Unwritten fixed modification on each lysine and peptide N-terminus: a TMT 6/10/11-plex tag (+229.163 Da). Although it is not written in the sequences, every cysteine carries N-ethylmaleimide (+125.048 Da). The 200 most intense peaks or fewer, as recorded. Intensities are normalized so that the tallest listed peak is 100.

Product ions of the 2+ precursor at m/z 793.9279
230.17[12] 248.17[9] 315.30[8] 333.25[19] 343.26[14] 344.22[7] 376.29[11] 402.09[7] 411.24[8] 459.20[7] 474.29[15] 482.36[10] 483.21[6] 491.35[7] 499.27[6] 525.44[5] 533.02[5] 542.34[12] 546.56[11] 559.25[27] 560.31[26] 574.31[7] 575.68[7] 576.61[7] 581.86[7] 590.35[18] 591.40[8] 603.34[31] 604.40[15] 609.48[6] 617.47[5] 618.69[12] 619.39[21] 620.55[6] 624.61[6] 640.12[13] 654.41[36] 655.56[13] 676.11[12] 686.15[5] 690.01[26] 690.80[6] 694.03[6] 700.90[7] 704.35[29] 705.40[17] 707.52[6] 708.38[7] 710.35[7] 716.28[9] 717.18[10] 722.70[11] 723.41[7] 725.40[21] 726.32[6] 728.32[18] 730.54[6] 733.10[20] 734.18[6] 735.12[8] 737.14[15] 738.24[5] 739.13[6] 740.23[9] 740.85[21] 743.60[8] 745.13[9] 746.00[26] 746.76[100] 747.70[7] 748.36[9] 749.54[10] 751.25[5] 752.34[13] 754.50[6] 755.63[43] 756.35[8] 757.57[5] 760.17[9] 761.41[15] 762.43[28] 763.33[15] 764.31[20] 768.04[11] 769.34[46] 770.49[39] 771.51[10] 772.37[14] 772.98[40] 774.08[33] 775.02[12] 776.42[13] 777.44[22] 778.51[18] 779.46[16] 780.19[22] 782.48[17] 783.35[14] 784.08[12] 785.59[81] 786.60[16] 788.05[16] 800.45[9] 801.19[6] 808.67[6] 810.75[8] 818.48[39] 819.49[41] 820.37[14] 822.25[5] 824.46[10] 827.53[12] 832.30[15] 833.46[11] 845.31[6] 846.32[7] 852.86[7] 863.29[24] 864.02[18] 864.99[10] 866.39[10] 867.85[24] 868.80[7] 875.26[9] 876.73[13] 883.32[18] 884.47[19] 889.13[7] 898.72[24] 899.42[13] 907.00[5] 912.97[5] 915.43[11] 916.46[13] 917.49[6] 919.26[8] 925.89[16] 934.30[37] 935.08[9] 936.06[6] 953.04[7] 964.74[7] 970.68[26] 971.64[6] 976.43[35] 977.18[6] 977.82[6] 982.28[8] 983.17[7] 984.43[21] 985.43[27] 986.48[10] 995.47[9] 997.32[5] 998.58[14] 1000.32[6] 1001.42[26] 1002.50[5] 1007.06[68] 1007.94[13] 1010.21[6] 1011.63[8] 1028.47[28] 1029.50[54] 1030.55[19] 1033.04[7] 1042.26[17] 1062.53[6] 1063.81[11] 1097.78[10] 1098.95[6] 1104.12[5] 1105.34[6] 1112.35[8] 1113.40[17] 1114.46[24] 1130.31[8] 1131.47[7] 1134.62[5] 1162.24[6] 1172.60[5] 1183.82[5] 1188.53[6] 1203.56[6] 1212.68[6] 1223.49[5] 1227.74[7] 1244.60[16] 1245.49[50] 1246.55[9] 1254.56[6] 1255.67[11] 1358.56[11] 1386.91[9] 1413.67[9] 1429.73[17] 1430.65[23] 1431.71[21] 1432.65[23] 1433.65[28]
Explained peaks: 333.25: y3, 343.26: b1, 474.29: b2, 559.25: y5, 603.34: b3, 604.40: b3 13C, 704.35: b4, 705.40: b4 13C, 752.34: y7-NH3, 769.34: y7, 800.45: b5-H2O, 818.48: b5, 866.39: y8-NH3, 915.43: b6, 984.43: y9, 1028.47: b7, 1244.60: y11, 1254.56: b9
Peptide call: LMETNPIPEASR
Estimated confidence: 0.99
Not ruled out: -
PTMs: only the fixed ones; Formula: C65[13C]4H116N17[15N]O22S; Calculated monoisotopic mass: 1585.8337 Da; Error: +4.8 ppm; Intensity explained: 13%; Backbone bonds with an ion: 8 of 11; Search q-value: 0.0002; Protein match: Potassium voltage-gated channel subfamily B member 1 (Kcnb1, Q03717)

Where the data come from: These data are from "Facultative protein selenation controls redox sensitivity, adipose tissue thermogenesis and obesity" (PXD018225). Derived from Mus musculus. Protease for the digest: trypsin. Tandem mass spectra were obtained on LTQ Orbitrap Velos by means of CID fragmentation. The fragment scans are low resolution (about ±0.5 m/z).